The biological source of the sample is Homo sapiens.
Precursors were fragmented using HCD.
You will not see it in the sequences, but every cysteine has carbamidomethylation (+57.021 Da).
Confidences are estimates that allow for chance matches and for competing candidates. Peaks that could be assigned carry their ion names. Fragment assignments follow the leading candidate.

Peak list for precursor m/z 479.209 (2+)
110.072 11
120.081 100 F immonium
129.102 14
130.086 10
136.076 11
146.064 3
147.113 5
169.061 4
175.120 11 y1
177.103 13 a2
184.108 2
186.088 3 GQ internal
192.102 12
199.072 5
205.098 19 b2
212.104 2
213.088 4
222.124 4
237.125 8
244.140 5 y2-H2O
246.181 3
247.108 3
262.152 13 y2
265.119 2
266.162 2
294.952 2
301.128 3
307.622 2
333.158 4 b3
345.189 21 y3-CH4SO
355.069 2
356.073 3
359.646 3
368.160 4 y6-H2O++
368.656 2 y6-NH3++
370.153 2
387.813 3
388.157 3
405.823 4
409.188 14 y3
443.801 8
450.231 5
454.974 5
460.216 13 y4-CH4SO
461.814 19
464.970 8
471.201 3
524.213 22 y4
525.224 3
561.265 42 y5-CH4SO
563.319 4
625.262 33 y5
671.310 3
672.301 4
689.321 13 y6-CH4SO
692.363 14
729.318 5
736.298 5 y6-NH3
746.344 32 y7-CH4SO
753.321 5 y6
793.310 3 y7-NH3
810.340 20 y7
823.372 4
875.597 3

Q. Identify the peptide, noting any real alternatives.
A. FGQTDM[+15.9949]SR
Estimated probability: 0.99
Close rivals: nothing close

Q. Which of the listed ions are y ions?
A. y1, y2, y3, y4, y5, y6 and y7.

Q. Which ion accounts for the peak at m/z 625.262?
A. You are looking at y5 at m/z 625.262, which corresponds to the last 5 residues (TDMSR), charge 1+.

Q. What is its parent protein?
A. C-reactive protein (CRP, P02741), residues 17 to 24.

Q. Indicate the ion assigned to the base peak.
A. The ion at m/z 120.081 is F immonium, corresponding to the immonium ion of phenylalanine.